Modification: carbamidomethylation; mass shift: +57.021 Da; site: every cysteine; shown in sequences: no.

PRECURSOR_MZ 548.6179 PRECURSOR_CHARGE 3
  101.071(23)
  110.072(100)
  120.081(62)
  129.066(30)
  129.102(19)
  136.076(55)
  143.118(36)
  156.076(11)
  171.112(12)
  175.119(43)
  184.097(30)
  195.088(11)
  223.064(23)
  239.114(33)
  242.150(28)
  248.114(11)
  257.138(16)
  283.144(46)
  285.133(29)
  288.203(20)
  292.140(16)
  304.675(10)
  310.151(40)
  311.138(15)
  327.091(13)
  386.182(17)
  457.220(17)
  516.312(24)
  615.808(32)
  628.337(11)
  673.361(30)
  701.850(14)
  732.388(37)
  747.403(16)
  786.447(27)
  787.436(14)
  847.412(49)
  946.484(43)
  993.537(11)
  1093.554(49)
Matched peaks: 101.071 [a2], 110.072 [immonium H], 120.081 [immonium F], 129.066 [b2], 143.118 [internal GI-28], 171.112 [internal GI], 175.119 [y1], 239.114 [internal TH], 242.150 [b3], 257.138 [internal HF-28], 285.133 [internal HF], 288.203 [y2], 292.140 [internal ATH-18], 310.151 [internal ATH], 386.182 [internal THF], 457.220 [internal ATHF], 516.312 [y3], 615.808 [y9^2], 701.850 [y11^2], 732.388 [y5], 847.412 [y6], 946.484 [y7], 1093.554 [y8]
Leading candidate: AGIATHFVDSEK[+100.0160]LR 99%
Calculated monoisotopic mass: 1642.8315 Da
Share of listed intensity explained: 69%
Backbone bonds with an ion: 10 of 13
From protein: 3-hydroxyisobutyryl-CoA hydrolase, mitochondrial (Hibch, Q8QZS1)
Position in protein: 209-222
Observed mass: 1642.832 Da
Order not shown by the fragments: A1-G2, A4-T5, S10-E11

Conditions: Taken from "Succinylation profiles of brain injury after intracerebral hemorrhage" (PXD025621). The sample under study is from Mus musculus. Recorded for this sample: strain: C57BL/6; material: brain tissue; treatment: sham (saline injection); time: 3 days after surgery; extract: succinyllysine-enriched peptides. Proteins were proteolysed with trypsin. Acquired on Q Exactive HF with HCD.